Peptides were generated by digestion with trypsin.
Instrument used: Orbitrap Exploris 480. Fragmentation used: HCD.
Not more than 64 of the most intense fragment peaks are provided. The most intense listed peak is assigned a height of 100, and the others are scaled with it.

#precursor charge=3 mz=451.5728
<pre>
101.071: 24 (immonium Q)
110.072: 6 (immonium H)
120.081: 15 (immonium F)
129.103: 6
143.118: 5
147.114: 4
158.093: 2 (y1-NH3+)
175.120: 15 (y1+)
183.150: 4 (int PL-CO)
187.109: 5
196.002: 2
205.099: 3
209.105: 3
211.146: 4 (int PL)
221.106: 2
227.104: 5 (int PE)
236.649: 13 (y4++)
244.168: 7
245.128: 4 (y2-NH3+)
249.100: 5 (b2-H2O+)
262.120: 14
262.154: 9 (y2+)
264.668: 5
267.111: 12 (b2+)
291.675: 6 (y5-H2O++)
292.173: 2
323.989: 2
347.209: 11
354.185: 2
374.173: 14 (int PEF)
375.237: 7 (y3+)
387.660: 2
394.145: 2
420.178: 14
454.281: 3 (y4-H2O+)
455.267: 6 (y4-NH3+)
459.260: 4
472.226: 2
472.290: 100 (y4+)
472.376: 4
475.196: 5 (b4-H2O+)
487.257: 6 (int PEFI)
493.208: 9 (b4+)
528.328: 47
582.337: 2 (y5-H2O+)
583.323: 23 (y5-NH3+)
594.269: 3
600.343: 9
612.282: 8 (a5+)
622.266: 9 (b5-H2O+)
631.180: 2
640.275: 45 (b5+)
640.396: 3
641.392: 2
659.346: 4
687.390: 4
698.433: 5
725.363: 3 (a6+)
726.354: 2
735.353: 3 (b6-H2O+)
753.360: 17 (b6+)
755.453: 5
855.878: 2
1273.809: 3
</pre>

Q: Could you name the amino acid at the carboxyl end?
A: R, arginine.

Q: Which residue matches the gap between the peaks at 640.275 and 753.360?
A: The residue mass of leucine or isoleucine (L/I) is 113.084, which matches the gap of 113.085.

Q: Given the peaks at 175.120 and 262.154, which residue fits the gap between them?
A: The spacing comes out at 87.034. That corresponds to serine (S), residue mass 87.032.

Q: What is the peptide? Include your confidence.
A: EHPEFIQPLSR
Posterior probability: 99%